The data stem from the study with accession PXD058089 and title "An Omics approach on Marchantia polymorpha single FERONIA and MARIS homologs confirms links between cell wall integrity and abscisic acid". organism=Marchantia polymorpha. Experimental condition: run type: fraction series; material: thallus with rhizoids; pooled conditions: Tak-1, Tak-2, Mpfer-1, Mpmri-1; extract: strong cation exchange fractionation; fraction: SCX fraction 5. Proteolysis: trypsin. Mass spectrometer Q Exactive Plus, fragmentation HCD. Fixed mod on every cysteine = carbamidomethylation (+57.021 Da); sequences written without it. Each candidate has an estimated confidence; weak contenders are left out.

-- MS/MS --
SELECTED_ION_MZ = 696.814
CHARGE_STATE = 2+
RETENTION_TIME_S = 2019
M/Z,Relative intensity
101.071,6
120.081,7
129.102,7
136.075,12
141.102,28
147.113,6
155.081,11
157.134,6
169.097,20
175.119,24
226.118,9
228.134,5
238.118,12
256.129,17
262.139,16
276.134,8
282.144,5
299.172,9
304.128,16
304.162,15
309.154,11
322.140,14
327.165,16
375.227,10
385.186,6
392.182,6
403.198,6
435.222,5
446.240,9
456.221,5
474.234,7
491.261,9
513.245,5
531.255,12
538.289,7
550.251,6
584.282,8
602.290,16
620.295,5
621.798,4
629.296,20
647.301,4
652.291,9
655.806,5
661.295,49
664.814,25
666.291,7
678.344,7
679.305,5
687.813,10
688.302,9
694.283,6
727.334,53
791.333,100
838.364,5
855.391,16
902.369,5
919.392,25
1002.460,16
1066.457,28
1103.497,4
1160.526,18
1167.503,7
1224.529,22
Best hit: APGTFQPNM[Oxidation]EER, confident
Mods: oxidation on M9
Chemical formula: C58H89N17O21S
Observed mass: 1391.613 Da
Peak labels: 175.12 = y1, 304.16 = y2, 694.28 = y5, 791.33 = y6, 919.39 = y7, 1066.46 = y8, 1167.50 = y9, 1224.53 = y10, 661.30 = y11^2, 169.10 = b2, 226.12 = b3, 327.17 = b4, 474.23 = b5, 602.29 = b6, 727.33 = y6-CH4SO, 855.39 = y7-CH4SO, 902.37 = y7-NH3, 1002.46 = y8-CH4SO, 1160.53 = y10-CH4SO, 629.30 = y11-CH4SO^2, 652.29 = y11-H2O^2, 309.15 = b4-H2O, 456.22 = b5-H2O, 584.28 = b6-H2O, 141.10 = a2, 299.17 = a4, 446.24 = a5, 664.81 = precursor-CH4SO^2, 687.81 = precursor-H2O^2, 688.30 = precursor-NH3^2, 155.08 = internal-PG, 238.12 = internal-PGT-H2O, 256.13 = internal-PGT, 276.13 = internal-FQ, 403.20 = internal-PGTF, 531.26 = internal-PGTFQ, 101.07 = immonium Q, 120.08 = immonium F